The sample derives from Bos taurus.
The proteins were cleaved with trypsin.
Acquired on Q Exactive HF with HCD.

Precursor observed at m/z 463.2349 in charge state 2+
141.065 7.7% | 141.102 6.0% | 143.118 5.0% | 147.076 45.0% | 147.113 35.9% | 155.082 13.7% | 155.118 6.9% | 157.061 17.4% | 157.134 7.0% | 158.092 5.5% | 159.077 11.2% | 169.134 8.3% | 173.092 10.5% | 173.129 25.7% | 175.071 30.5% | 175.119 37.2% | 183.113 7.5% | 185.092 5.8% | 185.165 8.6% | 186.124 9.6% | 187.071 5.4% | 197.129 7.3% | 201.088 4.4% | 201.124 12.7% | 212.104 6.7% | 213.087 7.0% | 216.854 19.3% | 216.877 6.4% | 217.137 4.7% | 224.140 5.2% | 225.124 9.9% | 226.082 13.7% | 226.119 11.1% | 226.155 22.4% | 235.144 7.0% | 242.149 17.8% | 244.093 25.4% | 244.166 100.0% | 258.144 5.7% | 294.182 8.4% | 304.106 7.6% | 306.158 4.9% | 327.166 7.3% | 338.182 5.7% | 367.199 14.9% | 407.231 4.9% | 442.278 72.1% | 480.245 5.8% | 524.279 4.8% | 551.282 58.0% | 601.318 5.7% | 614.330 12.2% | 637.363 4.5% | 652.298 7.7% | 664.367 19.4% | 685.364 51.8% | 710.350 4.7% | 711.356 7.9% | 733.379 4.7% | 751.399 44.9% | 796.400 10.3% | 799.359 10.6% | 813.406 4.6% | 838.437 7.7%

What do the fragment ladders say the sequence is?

Precursor (2+) at m/z 463.2349: neutral mass 924.455 Da.

y ladder, read from the C-terminal end, beginning with water plus a proton (19.018):
y1 147.113: +128.095 = K
y2 244.166: +97.053 = P
y3 407.231: +163.065 = Y
y5 551.282: +144.051 = a gap that fits G + S (order open)
y6 664.367: +113.085 = L/I
y7 751.399: +87.032 = S
y8 838.437: +87.038 = S
From the last y ion to the intact peptide (MH+): 87.03 = S

These steps get as far as SSSL[gap 144.051]YPK, leaving the gaps open. L = Leu or Ile.

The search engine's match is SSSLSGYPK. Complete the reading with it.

- SG: calculated 144.053, observed 144.051
The whole peptide comes to 924.455 Da, against 924.455 measured.

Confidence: 0.99
Peak annotations:
| m/z | ion |
|---|---|
| 147.113 | y1 |
| 244.166 | y2 |
| 407.231 | y3 |
| 551.282 | y5 |
| 664.367 | y6 |
| 751.399 | y7 |
| 838.437 | y8 |
| 175.071 | b2 |
| 226.155 | y2-H2O |
| 367.199 | y7-H2O++ |
| 157.061 | b2-H2O |
| 244.093 | b3-H2O |
| 147.076 | a2 |
| 173.129 | internal-SL-CO |
| 183.113 | internal-SL-H2O |
| 201.124 | internal-SL |
| 258.144 | internal-LSG |